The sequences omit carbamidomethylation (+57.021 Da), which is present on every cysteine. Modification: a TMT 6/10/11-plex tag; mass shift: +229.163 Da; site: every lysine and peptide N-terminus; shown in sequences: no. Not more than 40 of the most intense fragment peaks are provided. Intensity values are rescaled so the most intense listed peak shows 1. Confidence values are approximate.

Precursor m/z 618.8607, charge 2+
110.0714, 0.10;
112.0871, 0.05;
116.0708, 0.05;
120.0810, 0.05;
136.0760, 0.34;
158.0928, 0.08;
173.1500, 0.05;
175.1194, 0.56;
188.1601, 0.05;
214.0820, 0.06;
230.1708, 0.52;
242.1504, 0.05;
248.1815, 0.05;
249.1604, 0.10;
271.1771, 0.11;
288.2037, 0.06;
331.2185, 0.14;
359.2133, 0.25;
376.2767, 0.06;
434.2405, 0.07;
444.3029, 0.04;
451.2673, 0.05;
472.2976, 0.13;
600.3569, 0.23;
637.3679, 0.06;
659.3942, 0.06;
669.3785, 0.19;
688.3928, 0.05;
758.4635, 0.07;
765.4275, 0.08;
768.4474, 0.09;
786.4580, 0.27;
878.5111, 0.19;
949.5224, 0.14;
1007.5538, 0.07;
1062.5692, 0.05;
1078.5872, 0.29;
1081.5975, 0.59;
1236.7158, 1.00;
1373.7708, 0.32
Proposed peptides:
* EIQSVYIR - confident
PTMs: only the fixed ones
Chemical formula: C53[13C]4H94N13[15N]O16
Monoisotopic mass: 1235.7077 Da
Protein: Pygopus homolog 2 (PYGO2, Q9BRQ0)
Residues: 387-394
Species: Homo sapiens
Measured neutral mass: 1235.707 Da
Marked peaks: 112.0871 immonium R-NH3, 136.0760 immonium Y, 158.0928 y1-NH3, 175.1194 y1, 230.1708 tag ion, 242.1504 IQ internal, 271.1771 y2-NH3, 288.2037 y2, 331.2185 a1, 359.2133 b1, 434.2405 y3-NH3, 444.3029 a2, 451.2673 y3, 472.2976 b2, 600.3569 b3, 637.3679 y5, 669.3785 b4-H2O, 758.4635 a5, 765.4275 y6, 768.4474 b5-H2O, 786.4580 b5, 878.5111 y7, 949.5224 b6, 1236.7158 precursor

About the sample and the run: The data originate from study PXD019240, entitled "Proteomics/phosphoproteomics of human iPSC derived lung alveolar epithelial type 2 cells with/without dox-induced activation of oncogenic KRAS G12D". Sample from Homo sapiens. Recorded for this sample: strain: iPSC line with NKX2-1 GFP and SFTPC tdTomato reporters; material: iPSC-derived alveolar epithelial type 2 cells; genotype: doxycycline-inducible KRAS G12D in AAVS1; extract: whole proteome; tmt mix: doxycycline vs vehicle. Protein cleavage by trypsin. The measurements were made on Q Exactive HF-X. Peaks come from MaxQuant's processed lists, in which most multiply charged fragments are given as 1+.